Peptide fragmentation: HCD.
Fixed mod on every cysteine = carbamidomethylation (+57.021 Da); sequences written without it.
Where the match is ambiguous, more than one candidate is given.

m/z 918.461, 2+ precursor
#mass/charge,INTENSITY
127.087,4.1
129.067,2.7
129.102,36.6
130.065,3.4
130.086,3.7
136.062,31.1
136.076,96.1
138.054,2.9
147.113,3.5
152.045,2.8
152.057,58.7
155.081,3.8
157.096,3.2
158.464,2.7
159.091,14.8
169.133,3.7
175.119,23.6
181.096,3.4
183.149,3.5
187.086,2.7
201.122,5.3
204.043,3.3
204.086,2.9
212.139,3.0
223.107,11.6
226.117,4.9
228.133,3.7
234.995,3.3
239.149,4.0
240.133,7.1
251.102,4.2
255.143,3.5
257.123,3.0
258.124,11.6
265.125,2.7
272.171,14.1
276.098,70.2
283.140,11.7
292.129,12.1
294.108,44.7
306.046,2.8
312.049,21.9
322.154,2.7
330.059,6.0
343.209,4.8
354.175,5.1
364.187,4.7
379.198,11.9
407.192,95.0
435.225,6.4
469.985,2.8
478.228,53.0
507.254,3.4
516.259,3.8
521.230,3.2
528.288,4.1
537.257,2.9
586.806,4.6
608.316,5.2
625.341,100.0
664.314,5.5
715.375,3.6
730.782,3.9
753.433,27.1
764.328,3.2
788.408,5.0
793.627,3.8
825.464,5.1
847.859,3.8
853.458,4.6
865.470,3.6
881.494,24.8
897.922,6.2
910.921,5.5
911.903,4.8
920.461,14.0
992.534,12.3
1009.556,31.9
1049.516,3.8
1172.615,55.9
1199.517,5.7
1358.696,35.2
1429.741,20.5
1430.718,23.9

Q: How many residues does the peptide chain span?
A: Residue count: 15.

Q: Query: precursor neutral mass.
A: From (m/z − 1.00728) × 2 we get 1834.907 Da.

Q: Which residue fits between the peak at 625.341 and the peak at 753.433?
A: The difference is 128.092, which corresponds to lysine (K), residue mass 128.095.

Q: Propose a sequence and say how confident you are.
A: [Carbamyl]-SYLAWYQQKPGQAPR, 99%

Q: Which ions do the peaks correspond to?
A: y1 +R at 175.119, y2 +P at 272.171, y3 +A at 343.209, y5 +GQ at 528.288, y6 +P at 625.341, y7 +K at 753.433, y8 +Q at 881.494, y9 +Q at 1009.556, y10 +Y at 1172.615, y10^2 at 586.806, y11 +W at 1358.696, y12 +A at 1429.741, y12^2 at 715.375, b2 +[Carbamyl]-SY at 294.108, b3 +L at 407.192, b4 +A at 478.228, b5 +W at 664.314, y2-17 at 255.143, y6-17 at 608.316, y9-17 at 992.534, b2-18 at 276.098, a3 at 379.198, internal-PG-28 at 127.087, internal-PG at 155.081, internal-QQ at 257.123, internal-AW at 258.124, internal-PGQ at 283.140, internal-YQ at 292.129, internal-PGQA at 354.175, Y immonium at 136.076, W immonium at 159.091

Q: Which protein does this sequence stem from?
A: Immunoglobulin kappa variable 3D-11 (IGKV3D-11, A0A0A0MRZ8), residues 51 to 65; the same sequence is also encoded elsewhere (other genes: 2).

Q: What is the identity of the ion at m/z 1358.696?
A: That's y11 at m/z 1358.696, in other words the last 11 residues (WYQQKPGQAPR), charge 1+.

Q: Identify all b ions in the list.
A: b2, b3, b4 and b5.

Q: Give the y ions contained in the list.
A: y1, y2, y3, y5, y6, y7, y8, y9, y10, y11 and y12.